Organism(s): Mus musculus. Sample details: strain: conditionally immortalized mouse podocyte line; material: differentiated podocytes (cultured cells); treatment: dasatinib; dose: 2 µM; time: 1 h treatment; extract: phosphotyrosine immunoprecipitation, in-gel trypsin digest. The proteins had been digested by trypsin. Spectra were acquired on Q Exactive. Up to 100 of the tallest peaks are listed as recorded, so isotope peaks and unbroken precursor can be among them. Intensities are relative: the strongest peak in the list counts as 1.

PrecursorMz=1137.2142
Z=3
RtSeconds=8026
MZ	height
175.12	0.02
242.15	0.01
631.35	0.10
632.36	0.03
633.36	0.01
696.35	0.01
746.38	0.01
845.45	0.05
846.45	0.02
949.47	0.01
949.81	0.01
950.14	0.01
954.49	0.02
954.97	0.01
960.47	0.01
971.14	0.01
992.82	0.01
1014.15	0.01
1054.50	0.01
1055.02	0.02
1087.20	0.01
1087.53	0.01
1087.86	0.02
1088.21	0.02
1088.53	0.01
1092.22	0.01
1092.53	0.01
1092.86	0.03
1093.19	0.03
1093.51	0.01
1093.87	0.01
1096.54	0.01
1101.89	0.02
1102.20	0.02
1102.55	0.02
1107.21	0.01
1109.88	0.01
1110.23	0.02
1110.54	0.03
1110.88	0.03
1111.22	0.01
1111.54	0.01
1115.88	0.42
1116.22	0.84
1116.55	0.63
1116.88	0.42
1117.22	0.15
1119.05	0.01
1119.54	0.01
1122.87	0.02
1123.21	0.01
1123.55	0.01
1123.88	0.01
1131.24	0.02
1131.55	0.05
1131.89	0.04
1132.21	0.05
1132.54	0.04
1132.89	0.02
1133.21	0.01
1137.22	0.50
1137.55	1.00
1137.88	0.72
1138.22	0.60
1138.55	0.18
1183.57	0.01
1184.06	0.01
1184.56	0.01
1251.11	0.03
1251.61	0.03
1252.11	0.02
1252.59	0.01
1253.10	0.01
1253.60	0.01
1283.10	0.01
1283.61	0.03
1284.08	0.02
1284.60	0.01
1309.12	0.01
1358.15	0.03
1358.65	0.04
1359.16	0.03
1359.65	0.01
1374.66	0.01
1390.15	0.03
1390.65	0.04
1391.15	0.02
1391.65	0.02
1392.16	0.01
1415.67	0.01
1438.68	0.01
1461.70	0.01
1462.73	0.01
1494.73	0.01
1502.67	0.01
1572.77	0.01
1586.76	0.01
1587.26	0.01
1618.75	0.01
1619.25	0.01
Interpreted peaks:
- y1, 175.12
- y6, 631.35
- y7, 746.38
- y8, 845.45
- y9, 960.47
- y12^2+, 696.35
- y17^2+, 954.49
- y19^2+, 1054.50
- y20^2+, 1119.05
- y21^2+, 1183.57
- b2, 242.15
- b12, 1502.67
- b21^2+, 1283.10
- b23^2+, 1390.15
- y12-17, 1374.66
- y13-17, 1461.70
- y20-17^2+, 1110.54
- y22-18^2+, 1252.59
- b24-17^2+, 1438.68
- prec-64^3+, 1115.88
- prec-17^3+, 1131.55
- prec^3+, 1137.22
- y6 isotope, 632.36
- y6 2nd isotope, 633.36
- y8 isotope, 846.45
- prec-64^3+ isotope, 1116.22
- prec-64^3+ 2nd isotope, 1116.55
- prec-64^3+ 3rd isotope, 1116.88
- y20^2+ isotope, 1119.54
- prec-17^3+ isotope, 1131.89
- prec^3+ isotope, 1137.55
- prec^3+ 2nd isotope, 1137.88
- prec^3+ 3rd isotope, 1138.22
- y21^2+ isotope, 1184.06
- y21^2+ 2nd isotope, 1184.56
- y22-18^2+ isotope, 1253.10
- y22-18^2+ 2nd isotope, 1253.60
- b21^2+ isotope, 1283.61
- b23^2+ isotope, 1390.65
- b23^2+ 2nd isotope, 1391.15
- b23^2+ 3rd isotope, 1391.65
Suggested sequence: LQEEM(+15.99)LQREEAESTLQSFRQDVDNASLAR
Posterior probability: 90%
Lower-ranked matches: n/a
Mods: oxidation on M5
Formula: C140H229N43O54S
Monoisotopic mass: 3408.6216 Da
Error: -0.2 ppm
Matched intensity: 83%
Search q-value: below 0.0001
Protein: Vimentin (Vim, P20152)
Species: Mus musculus